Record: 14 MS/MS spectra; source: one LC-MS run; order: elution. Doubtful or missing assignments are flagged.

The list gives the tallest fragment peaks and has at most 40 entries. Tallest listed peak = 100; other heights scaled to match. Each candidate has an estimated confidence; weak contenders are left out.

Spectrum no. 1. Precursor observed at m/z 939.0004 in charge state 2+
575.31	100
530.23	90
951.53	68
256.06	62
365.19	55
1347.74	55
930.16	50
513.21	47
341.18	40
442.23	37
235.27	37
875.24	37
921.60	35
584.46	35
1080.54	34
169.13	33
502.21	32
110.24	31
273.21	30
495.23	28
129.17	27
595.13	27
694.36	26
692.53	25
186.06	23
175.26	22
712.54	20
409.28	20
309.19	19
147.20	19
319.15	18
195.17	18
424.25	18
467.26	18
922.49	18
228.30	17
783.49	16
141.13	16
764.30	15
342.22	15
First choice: GESK(cam)APAVEPAAQPALGAR [outside chance, 35%]
Measured neutral mass: 1875.986 Da
Labelled peaks: 169.13 = b2-H2O; 175.26 = y1; 256.06 = b3-H2O; 442.23 = b4-NH3; 502.21 = a5; 513.21 = b5-NH3; 530.23 = b5; 584.46 = y6; 694.36 = y7-H2O; 712.54 = y7; 783.49 = y8; 930.16 = p-H2O++; 951.53 = y10; 1080.54 = y11; 1347.74 = y14

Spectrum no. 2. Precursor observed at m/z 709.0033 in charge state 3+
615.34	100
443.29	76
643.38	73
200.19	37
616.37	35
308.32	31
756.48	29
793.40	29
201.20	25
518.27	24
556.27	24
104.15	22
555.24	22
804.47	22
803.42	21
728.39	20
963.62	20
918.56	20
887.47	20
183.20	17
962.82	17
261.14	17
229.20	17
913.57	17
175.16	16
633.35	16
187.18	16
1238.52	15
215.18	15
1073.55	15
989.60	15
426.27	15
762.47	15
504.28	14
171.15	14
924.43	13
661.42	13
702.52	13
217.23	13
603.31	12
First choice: (+26)-IHGLADC(cam)MQGEMISLPGNR [favoured, 80%]
Measured neutral mass: 2123.988 Da
Labelled peaks: 104.15 = immonium M; 175.16 = y1; 308.32 = b6-H2O++; 426.27 = y4-NH3; 443.29 = y4; 555.24 = b10++; 556.27 = y5; 615.34 = b6-H2O; 616.37 = b6-H2O isotope; 633.35 = b6; 643.38 = y6; 756.48 = y7; 793.40 = b7; 804.47 = y14++; 887.47 = y8; 924.43 = b8; 1073.55 = y10; 1238.52 = b11

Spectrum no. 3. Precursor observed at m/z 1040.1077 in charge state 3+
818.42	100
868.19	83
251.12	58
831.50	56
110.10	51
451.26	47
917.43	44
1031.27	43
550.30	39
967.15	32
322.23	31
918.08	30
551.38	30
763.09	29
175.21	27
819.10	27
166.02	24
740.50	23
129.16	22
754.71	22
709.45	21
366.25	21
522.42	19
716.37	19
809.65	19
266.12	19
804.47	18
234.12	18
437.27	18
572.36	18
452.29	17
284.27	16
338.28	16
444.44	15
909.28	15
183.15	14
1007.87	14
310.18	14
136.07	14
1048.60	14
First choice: none found
Measured neutral mass: 3117.301 Da

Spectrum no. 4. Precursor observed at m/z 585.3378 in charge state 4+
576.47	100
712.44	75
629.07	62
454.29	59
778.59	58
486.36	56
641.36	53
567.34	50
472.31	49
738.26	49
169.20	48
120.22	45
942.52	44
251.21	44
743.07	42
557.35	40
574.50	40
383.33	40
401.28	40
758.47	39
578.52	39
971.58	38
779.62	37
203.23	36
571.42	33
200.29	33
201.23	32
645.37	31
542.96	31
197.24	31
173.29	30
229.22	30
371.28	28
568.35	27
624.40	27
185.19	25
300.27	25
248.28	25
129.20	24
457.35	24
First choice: K(cam)LLDNAAADLTAISGQKPLITK [uncertain, 50%]; or (cam)-KLLDNAAADLTAISGQKPLITK [outside chance, 20%]
Localization is not certain.
Measured neutral mass: 2337.322 Da
Labelled peaks for the leading candidate: 129.20 = y1-H2O; 248.28 = y2; 457.35 = y4-NH3 or y13+++; 542.96 = y10++ or y16+++; 571.42 = y5; 578.52 = y11++; 624.40 = b5-NH3; 629.07 = y12++; 641.36 = b5; 712.44 = b6; 743.07 = y14++; 778.59 = y15++; 971.58 = y9

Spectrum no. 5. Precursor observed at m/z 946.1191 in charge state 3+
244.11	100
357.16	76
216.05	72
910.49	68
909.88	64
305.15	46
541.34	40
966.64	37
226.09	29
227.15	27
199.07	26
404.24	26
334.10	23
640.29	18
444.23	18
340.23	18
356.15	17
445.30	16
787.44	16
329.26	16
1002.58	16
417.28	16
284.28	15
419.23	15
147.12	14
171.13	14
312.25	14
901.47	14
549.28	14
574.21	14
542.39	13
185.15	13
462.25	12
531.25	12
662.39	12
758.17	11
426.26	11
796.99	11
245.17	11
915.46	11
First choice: NELSQYGILPEEW(diox)GGESQFVHVSAK [favoured, 80%]
Measured neutral mass: 2835.335 Da
Labelled peaks: 147.12 = y1; 216.05 = a2; 226.09 = b2-H2O; 244.11 = b2; 305.15 = y3; 329.26 = a3; 340.23 = b3-NH3; 357.16 = b3; 404.24 = y4; 426.26 = b4-H2O; 444.23 = b4; 541.34 = y5; 542.39 = y5 isotope; 640.29 = y6; 787.44 = y7; 796.99 = y14++; 909.88 = y16++; 915.46 = y8; 966.64 = y17++; 1002.58 = y9

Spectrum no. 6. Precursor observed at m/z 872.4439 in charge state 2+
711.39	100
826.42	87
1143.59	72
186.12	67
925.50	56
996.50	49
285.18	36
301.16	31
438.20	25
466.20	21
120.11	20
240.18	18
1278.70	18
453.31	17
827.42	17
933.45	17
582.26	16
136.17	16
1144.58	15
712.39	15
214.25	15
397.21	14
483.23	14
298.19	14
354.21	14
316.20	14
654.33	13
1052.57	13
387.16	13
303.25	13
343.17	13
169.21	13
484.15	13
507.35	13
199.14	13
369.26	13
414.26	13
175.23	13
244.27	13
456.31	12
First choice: ANVESVFAVN(deam)GFGFAGR via the M+1 peak [probable, 90%]
Measured neutral mass: 1742.873 Da (M+1 peak)
Labelled peaks: 120.11 = immonium F; 169.21 = b2-NH3; 175.23 = y1; 186.12 = b2; 214.25 = y2-H2O; 285.18 = b3; 303.25 = y3; 397.21 = b4-NH3; 414.26 = b4; 483.23 = b5-H2O; 507.35 = y5; 582.26 = b6-H2O; 654.33 = y6; 711.39 = y7; 712.39 = y7 isotope; 826.42 = y8; 827.42 = y8 isotope; 925.50 = y9; 996.50 = y10; 1143.59 = y11; 1144.58 = y11 isotope

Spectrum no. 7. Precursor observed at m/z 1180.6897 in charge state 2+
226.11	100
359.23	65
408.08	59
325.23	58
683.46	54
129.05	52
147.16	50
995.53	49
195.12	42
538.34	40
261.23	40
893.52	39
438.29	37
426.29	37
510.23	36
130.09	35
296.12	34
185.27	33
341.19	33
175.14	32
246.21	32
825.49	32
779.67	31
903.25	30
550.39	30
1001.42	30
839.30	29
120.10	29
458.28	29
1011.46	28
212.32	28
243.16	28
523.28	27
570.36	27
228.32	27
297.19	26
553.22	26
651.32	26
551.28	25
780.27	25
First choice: ANGAGALLVSRPLDIDLPQVIVK via the M+1 peak [favoured, 80%]; or AN(deam)GAGALLVSRPLDIDLPQVIVK [outside chance, 10%]
The 1 Da shift has two readings: isotope or deamidation.
Measured neutral mass: 2359.365 Da (M+1 peak)
Labelled peaks for the leading candidate: 129.05 = y1-H2O; 147.16 = y1; 226.11 = b3-NH3; 228.32 = y2-H2O; 243.16 = b3; 246.21 = y2; 296.12 = b4-H2O; 341.19 = y3-H2O; 359.23 = y3; 458.28 = y4; 538.34 = b7-NH3; 651.32 = b8-NH3; 683.46 = y6; 839.30 = b17++; 903.25 = y16++; 1001.42 = b20++

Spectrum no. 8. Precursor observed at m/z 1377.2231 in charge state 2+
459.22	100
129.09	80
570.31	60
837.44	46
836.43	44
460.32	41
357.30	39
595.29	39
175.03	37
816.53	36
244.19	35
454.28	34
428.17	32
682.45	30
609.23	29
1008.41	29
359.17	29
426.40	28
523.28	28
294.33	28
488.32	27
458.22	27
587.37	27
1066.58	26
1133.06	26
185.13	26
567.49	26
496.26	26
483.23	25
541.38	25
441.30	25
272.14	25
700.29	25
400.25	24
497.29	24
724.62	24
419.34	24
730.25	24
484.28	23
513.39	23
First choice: LGVTTSWFDPLIGADITQHIQPNTK via the M+1 peak [uncertain, 60%]
Measured neutral mass: 2752.432 Da (M+1 peak)
Labelled peaks: 129.09 = y1-H2O; 441.30 = y4-H2O; 454.28 = b5-H2O; 459.22 = y4; 460.32 = y4 isotope; 541.38 = b6-H2O; 587.37 = y5; 700.29 = y6; 837.44 = y7; 1066.58 = y9

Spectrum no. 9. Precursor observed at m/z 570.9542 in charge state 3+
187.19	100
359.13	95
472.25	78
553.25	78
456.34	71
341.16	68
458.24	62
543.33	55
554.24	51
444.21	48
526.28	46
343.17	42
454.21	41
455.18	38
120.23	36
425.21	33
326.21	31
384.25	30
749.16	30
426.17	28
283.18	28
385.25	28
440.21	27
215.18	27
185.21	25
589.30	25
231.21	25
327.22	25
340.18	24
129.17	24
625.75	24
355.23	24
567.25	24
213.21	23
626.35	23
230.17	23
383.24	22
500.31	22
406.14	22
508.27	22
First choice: not identified
Measured neutral mass: 1709.841 Da

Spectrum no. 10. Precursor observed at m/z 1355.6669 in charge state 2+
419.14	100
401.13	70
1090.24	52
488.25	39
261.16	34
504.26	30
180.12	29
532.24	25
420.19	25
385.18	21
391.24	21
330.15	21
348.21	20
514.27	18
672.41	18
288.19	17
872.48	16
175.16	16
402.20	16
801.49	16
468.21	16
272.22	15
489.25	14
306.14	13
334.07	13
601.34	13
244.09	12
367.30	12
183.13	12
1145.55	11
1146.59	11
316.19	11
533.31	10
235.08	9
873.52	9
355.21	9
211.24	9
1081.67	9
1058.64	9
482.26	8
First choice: LM(ox)SAIPLN(deam)GVC(cam)DNYSWAEAISLLR [probable, 85%]; or LM(ox)SAIPLNGVC(cam)DN(deam)YSWAEAISLLR [outside chance, 15%]
Localization is not certain.
Precursor error: +1.9 ppm; Measured neutral mass: 2709.319 Da
Labelled peaks for the leading candidate: 175.16 = y1; 244.09 = b2-NH3; 261.16 = b2; 288.19 = y2; 330.15 = b3-H2O; 348.21 = b3; 391.24 = a4; 401.13 = b4-H2O or y3; 419.14 = b4; 420.19 = b4 isotope; 488.25 = y4; 489.25 = y4 isotope; 504.26 = a5; 514.27 = b5-H2O; 532.24 = b5; 533.31 = b5 isotope; 601.34 = y5; 672.41 = y6; 801.49 = y7; 872.48 = y8; 873.52 = y8 isotope; 1058.64 = y9; 1090.24 = y19++; 1145.55 = y10 or a11

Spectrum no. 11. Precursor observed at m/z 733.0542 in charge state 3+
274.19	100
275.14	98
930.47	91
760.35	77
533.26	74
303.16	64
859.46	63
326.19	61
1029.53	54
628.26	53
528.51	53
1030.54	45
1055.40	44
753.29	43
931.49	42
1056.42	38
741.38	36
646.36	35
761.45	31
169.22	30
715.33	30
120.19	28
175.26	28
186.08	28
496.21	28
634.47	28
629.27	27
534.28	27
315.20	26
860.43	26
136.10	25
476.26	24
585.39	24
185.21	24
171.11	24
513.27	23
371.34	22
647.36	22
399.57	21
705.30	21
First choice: (+26)-EFPIDLGQEIVAVNLGSDVR [probable, 85%]
Precursor error: -0.9 ppm; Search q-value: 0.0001; Measured neutral mass: 2196.141 Da
Labelled peaks: 120.19 = immonium F; 175.26 = y1; 274.19 = y2; 303.16 = b2; 371.34 = b6++ or y3-H2O; 476.26 = y4; 496.21 = b4-NH3; 513.27 = b4; 533.26 = y5; 534.28 = y5 isotope; 628.26 = b5; 629.27 = b5 isotope; 634.47 = b11++; 646.36 = y6; 741.38 = b6; 760.35 = y7; 761.45 = y7 isotope; 859.46 = y8; 860.43 = y8 isotope; 930.47 = y9; 931.49 = y9 isotope; 1029.53 = y10; 1030.54 = y10 isotope; 1055.40 = b9; 1056.42 = b9 isotope

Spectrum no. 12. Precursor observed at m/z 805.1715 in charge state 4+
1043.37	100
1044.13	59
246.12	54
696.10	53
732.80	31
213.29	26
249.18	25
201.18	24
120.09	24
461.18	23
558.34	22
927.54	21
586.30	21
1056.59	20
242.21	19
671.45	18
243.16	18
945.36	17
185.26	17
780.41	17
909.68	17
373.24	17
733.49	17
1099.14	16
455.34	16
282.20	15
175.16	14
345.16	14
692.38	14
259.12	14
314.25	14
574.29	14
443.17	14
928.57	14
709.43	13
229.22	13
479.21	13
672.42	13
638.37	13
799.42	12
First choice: EFSDIVSLLQPVAGAHSAIAHFLQ(deam)VPNAER [favoured, 70%]; or EFSDIVSLLQ(deam)PVAGAHSAIAHFLQVPNAER [outside chance, 5%]
Localization is not certain.
Measured neutral mass: 3216.657 Da
Labelled peaks for the leading candidate: 120.09 = immonium F; 175.16 = y1; 249.18 = a2; 259.12 = b2-H2O; 461.18 = b4-H2O; 479.21 = b4; 574.29 = b5-H2O; 586.30 = y5; 696.10 = y20+++; 927.54 = y8; 928.57 = y8 isotope; 945.36 = y18++; 1043.37 = y20++; 1056.59 = y9-H2O

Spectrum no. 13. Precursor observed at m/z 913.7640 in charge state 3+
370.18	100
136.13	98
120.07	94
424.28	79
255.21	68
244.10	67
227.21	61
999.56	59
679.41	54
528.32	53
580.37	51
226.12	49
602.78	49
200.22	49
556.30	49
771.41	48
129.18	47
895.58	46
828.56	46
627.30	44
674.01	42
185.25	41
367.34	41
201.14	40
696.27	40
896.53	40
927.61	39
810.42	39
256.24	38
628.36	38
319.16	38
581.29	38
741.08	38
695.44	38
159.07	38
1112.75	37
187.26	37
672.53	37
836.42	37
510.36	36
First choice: VRPYVGVGVNYTTFFDNDFNDN(deam)GK [probable, 85%]
Precursor error: +3.3 ppm; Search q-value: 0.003; Measured neutral mass: 2738.270 Da
Labelled peaks: 120.07 = immonium F; 136.13 = immonium Y; 319.16 = y3; 602.78 = b11++; 672.53 = b6; 695.44 = y6; 771.41 = b7; 810.42 = y7; 828.56 = b8; 927.61 = b9; 1112.75 = y20++

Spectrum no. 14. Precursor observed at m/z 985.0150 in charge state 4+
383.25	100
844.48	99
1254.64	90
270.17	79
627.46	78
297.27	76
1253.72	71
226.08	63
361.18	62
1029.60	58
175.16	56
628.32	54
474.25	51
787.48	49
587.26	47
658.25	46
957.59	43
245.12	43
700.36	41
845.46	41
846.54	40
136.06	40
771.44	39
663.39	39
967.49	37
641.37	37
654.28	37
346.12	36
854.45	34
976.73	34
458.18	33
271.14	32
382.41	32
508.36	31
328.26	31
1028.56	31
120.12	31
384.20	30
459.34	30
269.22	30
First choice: (carb)-LNLFQLSAHPGIVQEGYDETDEIAPGAALGSLLLSVR [outside chance, 30%]
Measured neutral mass: 3936.031 Da
Labelled peaks: 120.12 = immonium F; 136.06 = immonium Y; 175.16 = y1; 361.18 = y3; 474.25 = y4; 587.26 = y5; 627.46 = y13++; 700.36 = y6; 787.48 = y7; 844.48 = y8; 845.46 = y8 isotope; 957.59 = y9; 1028.56 = y10; 1253.72 = y13

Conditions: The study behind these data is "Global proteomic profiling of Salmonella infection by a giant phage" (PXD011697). This sample is of Salmonella phage SPN3US origin. Recorded for this sample: material: cells; medium: M9CA medium with glucose. The protein sample was treated with trypsin for digestion. Measurements were performed with Orbitrap Fusion Lumos as the instrument. Expect fragment mass errors of up to 0.5 m/z.